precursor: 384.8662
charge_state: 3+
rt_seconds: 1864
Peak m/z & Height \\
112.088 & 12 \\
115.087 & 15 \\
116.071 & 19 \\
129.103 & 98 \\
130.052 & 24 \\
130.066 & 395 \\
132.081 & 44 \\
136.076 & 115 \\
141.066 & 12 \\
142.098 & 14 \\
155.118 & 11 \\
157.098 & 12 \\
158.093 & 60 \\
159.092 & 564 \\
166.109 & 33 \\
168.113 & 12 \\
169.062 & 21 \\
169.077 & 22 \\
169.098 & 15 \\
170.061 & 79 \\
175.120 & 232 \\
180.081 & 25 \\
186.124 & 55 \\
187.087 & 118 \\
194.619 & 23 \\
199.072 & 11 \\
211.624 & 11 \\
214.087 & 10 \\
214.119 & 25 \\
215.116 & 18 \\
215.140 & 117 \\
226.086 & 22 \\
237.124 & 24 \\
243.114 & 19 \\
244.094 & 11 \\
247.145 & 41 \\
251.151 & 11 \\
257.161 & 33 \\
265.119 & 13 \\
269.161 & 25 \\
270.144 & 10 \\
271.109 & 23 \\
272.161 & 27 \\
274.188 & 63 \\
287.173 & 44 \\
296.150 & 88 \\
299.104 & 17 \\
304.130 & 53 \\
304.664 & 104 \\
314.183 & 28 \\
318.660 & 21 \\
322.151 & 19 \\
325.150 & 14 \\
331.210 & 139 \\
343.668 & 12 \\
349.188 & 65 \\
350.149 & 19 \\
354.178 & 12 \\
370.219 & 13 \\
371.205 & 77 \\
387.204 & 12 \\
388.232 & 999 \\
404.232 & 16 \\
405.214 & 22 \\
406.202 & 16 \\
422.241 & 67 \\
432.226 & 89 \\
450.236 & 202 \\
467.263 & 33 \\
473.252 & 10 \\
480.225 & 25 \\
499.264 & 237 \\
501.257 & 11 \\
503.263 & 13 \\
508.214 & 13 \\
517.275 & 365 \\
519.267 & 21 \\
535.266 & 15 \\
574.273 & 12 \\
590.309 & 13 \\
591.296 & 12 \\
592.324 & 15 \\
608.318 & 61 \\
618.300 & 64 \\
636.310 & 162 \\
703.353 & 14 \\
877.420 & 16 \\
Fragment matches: y1 +R (175.12), y2 +V (274.19), y3 +G (331.21), y3 2+ (166.11), y4 +G (388.23), y4 2+ (194.62), y5 +E (517.28), y6 +W (703.35), b2 +KG (186.12), b3 +T (287.17), b4 +Y (450.24), b5 +W (636.31), b5 2+ (318.66), y1-NH3 (158.09), y2-NH3 (257.16), y3-NH3 (314.18), y4-H2O (370.22), y4-NH3 (371.21), y5-H2O (499.26), y6-NH3 2+ (343.67), b2-H2O (168.11), b2-NH3 (169.10), b3-H2O (269.16), b3-NH3 (270.14), b4-H2O (432.23), b5-H2O (618.30), a4 (422.24), a5 (608.32), internal GV-CO (129.10), internal GV (157.10), internal GGV (214.12), internal TY-CO (237.12), internal EGG (244.09), internal TY (265.12), internal YW (350.15), imm(R-NH3) (112.09), imm(Y) (136.08), imm(W) (159.09)
Peptide call: KGTYWEGGVR, 0.99
PTMs: none
Calculated mass: 1151.5724 Da
Precursor mass error: +3.8 ppm
Explained intensity: 70%
Bond coverage: 8 of 9
Stretches of unproven order: K1-G2

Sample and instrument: The origin of the sample is Homo sapiens. Digestion protease: trypsin. How were the ions fragmented? By HCD.